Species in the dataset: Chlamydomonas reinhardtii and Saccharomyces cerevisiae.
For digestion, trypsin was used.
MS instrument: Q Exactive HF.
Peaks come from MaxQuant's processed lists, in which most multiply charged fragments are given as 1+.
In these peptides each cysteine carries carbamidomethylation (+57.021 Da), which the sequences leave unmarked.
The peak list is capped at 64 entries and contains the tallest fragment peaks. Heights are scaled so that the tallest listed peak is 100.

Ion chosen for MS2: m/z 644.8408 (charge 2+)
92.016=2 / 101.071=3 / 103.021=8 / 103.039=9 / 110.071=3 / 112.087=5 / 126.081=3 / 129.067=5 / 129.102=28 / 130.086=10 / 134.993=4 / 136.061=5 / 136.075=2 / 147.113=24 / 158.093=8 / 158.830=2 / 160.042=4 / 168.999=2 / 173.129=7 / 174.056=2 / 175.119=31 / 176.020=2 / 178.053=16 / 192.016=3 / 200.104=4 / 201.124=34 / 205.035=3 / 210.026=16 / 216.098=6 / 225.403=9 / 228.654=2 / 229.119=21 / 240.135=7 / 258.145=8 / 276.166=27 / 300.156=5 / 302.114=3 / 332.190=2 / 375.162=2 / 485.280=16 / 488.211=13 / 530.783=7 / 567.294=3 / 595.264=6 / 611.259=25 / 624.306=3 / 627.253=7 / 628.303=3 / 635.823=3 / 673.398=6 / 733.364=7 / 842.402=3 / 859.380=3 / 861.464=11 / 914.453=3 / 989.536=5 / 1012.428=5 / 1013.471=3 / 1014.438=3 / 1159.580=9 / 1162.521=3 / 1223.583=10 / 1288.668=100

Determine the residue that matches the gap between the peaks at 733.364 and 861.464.
gap=128.100; residue=lysine (K); residue mass=128.095

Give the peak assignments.
y1+ 147.113; y6+ 733.364; y7+ 861.464; y8+ 989.536; y9++ 530.783; b2+ 229.119; b3+ 300.156; b8+ 914.453; y1-H2O+ 129.102; y1-NH3+ 130.086; y2-H2O+ 258.145; a2+ 201.124; precursor+ 1288.668; Q immonium 101.071

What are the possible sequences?
DLAQKEQTVEK, probability 0.99

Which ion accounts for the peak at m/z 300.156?
For m/z 300.156, the assignment is b3+: the first 3 residues (DLA), charge 1+.

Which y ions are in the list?
y1, y6, y7, y8 and y9.

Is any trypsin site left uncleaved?
1, namely after K5.

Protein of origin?
Tricalbin-2 (TCB2, P48231, Saccharomyces cerevisiae), residues 150 to 160.